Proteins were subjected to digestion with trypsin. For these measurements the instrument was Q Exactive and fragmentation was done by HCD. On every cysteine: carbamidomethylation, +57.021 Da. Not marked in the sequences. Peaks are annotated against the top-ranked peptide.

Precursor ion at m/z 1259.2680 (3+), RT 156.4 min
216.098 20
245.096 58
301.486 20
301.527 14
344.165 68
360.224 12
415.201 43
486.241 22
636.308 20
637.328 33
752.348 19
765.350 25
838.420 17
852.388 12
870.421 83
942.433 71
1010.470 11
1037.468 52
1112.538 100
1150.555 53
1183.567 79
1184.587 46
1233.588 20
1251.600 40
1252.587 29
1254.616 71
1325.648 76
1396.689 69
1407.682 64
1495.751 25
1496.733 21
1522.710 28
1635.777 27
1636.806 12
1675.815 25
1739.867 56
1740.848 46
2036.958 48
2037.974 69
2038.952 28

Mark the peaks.
360.224 (y3 +NVK) | 637.328 (y5 +NY) | 752.348 (y6 +D) | 942.433 (y7 +W(kyn)) | 1112.538 (y9 +GI) | 1183.567 (y10 +A) | 1254.616 (y11 +A) | 1325.648 (y12 +A) | 1396.689 (y13 +A) | 1495.751 (y14 +V) | 1739.867 (y16 +PM(ox)) | 870.421 (y16^2+) | 636.308 (b6) | 765.350 (b7 +E) | 852.388 (b8 +S) | 1037.468 (b10 +GQ) | 1150.555 (b11 +L) | 1251.600 (b12 +T) | 1407.682 (b14 +GV) | 1522.710 (b15 +D) | 1635.777 (b16 +L) | 2036.958 (b20) | 838.420 (y16-CH4SO^2+) | 1233.588 (b12-H2O) | 1010.470 (b20-NH3^2+) | 1252.587 (b25-H2O^2+) | 216.098 (int(NT)) | 245.096 (int(PM(ox))) | 344.165 (int(PM(ox)V)) | 415.201 (int(PM(ox)VA)) | 486.241 (int(PM(ox)VAA)) | 2037.974 (b20 13C)

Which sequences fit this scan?
VQAEHAESGQLTGVDLNTGEPM(ox)VAAAAGIW(kyn)DNYNVK
Certainty: highly likely, 90%

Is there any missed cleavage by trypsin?
None were missed.

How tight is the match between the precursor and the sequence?
Theory gives m/z 1259.2671; the error is then +0.7 ppm.

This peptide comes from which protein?
T-complex protein 1 subunit zeta (CCT6, Q5ZJ54, Gallus gallus), residues 465 to 500; number of other genes with the same peptide: 1.